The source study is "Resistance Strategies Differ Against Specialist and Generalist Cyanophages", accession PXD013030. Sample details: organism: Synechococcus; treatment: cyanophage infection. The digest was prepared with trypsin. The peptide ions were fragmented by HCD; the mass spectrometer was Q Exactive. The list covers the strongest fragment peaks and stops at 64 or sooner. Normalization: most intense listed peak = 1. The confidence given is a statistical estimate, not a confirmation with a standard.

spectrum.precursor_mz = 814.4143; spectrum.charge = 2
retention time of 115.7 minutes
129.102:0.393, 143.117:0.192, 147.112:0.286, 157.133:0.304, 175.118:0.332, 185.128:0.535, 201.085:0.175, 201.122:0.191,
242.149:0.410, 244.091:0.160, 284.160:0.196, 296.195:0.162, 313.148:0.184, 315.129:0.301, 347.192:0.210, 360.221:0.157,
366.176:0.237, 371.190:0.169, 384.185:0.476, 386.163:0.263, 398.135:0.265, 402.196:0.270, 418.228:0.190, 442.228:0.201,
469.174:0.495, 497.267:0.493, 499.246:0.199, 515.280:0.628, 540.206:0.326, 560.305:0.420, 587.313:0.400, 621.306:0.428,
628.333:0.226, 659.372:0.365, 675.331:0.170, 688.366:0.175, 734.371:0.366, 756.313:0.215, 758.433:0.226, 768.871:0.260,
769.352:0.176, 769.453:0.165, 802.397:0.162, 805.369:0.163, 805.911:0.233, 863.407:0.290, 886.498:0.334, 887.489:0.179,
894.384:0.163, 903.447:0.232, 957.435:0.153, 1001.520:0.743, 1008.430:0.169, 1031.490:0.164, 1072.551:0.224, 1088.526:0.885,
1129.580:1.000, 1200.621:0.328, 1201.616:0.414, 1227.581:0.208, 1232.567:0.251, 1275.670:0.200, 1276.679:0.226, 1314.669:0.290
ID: IAENAGAN(deam)GAVVAENVK, 98%
Chemical formula: C68H114N20O26
Share of listed intensity explained: 38%
Bond coverage: 12 of 16
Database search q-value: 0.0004
Peak assignments: 129.102 (y1-H2O+), 147.112 (y1+), 157.133 (a2+), 185.128 (b2+), 244.091 (int GAN(deam)), 315.129 (int AEN), 360.221 (y3+), 386.163 (int AENA), 499.246 (b5+), 560.305 (y5+), 659.372 (y6+), 758.433 (y7+), 805.911 (precursor-NH3++), 886.498 (y9+), 1001.520 (y10+), 1072.551 (y11+), 1129.580 (y12+), 1200.621 (y13+), 1201.616 (y13+ isotope), 1314.669 (y14+)